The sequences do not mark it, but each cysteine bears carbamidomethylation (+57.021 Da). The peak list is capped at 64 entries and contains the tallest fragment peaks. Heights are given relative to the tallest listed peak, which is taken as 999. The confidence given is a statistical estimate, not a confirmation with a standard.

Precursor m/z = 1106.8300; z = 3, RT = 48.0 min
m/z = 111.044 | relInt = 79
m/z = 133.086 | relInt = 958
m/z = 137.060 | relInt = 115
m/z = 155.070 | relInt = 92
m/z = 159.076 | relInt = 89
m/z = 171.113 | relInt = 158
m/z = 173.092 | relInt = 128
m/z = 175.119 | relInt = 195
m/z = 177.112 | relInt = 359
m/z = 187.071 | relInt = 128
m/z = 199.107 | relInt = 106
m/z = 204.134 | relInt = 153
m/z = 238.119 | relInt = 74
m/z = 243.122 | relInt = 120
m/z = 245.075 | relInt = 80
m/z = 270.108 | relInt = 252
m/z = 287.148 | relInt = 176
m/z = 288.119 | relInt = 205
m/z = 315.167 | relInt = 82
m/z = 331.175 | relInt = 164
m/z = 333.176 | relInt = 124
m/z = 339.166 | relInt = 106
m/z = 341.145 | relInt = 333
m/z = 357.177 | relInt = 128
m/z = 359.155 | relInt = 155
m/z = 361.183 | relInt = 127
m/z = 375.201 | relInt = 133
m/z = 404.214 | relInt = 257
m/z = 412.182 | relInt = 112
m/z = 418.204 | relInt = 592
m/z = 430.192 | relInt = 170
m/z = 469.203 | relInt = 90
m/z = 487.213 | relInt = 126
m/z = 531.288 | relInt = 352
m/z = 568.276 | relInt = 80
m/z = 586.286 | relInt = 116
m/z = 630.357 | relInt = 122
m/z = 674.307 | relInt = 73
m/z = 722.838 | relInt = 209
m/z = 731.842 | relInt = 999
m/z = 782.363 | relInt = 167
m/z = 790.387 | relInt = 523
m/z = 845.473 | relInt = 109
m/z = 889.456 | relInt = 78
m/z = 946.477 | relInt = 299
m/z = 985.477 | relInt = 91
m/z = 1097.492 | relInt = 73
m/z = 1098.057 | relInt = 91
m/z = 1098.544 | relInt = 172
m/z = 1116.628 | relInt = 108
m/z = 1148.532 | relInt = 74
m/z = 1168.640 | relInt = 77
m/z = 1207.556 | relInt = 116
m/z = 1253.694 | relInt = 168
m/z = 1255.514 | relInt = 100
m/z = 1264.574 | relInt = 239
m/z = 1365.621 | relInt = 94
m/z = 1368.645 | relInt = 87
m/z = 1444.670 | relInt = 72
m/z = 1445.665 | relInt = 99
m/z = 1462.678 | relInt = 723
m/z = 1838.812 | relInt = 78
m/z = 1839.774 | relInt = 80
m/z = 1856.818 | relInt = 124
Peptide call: DATAAGVYVHYYEDEATPTGTCGVCVLGGER
Probability: 99%
Could also be: -
Theoretical neutral mass: 3317.4605 Da
Matched intensity: 65%
Bond coverage: 21 of 30
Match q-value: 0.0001
Residues whose order the peaks leave open: D1-A2, Y8-H10, Y12-A16, T21-C22, G29-E30
Identified fragments: 175.119 is y(1); 361.183 is y(3); 418.204 is y(4); 531.288 is y(5); 630.357 is y(6); 790.387 is y(7); 889.456 is y(8); 946.477 is y(9); 1207.556 is y(11); 1264.574 is y(12); 1365.621 is y(13); 1462.678 is y(14); 731.842 is y(14)++; 782.363 is y(15)++; 187.071 is b(2); 288.119 is b(3); 359.155 is b(4); 430.192 is b(5); 487.213 is b(6); 586.286 is b(7); 985.477 is b(10); 1148.532 is b(11); 674.307 is y(13)-H2O++; 1444.670 is y(14)-H2O; 722.838 is y(14)-H2O++; 270.108 is b(3)-H2O; 341.145 is b(4)-H2O; 412.182 is b(5)-H2O; 469.203 is b(6)-H2O; 568.276 is b(7)-H2O; 159.076 is a(2); 171.113 is internal-LG; 173.092 is internal-AT; 199.107 is internal-TP; 245.075 is internal-ED; 315.167 is internal-ATAA; 357.177 is internal-TPTG; 1445.665 is y(14)-H2O isotope
Probably mixed in: FNEQAEQIHSAIINTIAEGK, 2+, precursor 1107.06. Ions: 204.134 is y(2); 333.176 is y(3); 404.214 is y(4); 845.473 is y(8); 1116.628 is y(11); 1368.645 is b(12)

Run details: The sample material stems from Arabidopsis thaliana. The sample: material: anthers; time: flower stage 12-15; genotype: QQS overexpression (35S:QQS-Flag); extract: anti-FLAG immunoprecipitation. enzyme=trypsin. Mass spectrometer: LTQ. Fragmentation method: HCD.